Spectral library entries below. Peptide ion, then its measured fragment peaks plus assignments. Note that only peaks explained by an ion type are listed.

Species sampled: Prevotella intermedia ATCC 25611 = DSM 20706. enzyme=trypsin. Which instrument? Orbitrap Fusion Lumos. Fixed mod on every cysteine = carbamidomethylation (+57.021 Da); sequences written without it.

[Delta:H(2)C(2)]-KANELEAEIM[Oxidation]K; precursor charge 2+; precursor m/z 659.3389
102.055	9	immonium E
127.123	12	a1
129.102	43	y1-H2O
130.086	13	y1-NH3
147.113	34	y1
155.118	28	b1
226.155	11	b2
230.150	26	y2-CH4SO
294.148	31	y2
343.234	8	y3-CH4SO
407.232	12	y3
469.241	8	b4
543.315	8	y5-CH4SO
607.313	10	y5
627.341	95	precursor-CH4SO++
627.842	100	precursor-CH4SO++ isotope
650.829	21	precursor-NH3++
651.329	30	precursor-NH3++ isotope
694.342	10	b6-NH3
711.366	13	b6
782.403	11	b7
894.422	15	b8-NH3
911.447	43	b8
1024.530	16	b9
1028.526	12	y9-CH4SO
1163.558	8	y10
1164.564	10	y10 isotope
Estimated confidence: high, 90%

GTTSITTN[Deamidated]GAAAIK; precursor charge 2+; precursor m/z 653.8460
129.102	20	y1-H2O
147.113	11	y1
159.076	11	b2
171.076	8	int TS-H2O
189.087	6	int TS
242.114	16	b3-H2O
260.197	9	y2
329.146	33	b4-H2O
331.234	11	y3
347.156	7	b4
402.271	10	y4
442.231	10	b5-H2O
530.330	19	y6
645.356	36	y7
746.405	35	y8
847.452	100	y9
960.537	19	y10
1047.568	9	y11
1048.571	11	y11 isotope
Estimated confidence: very high, 99%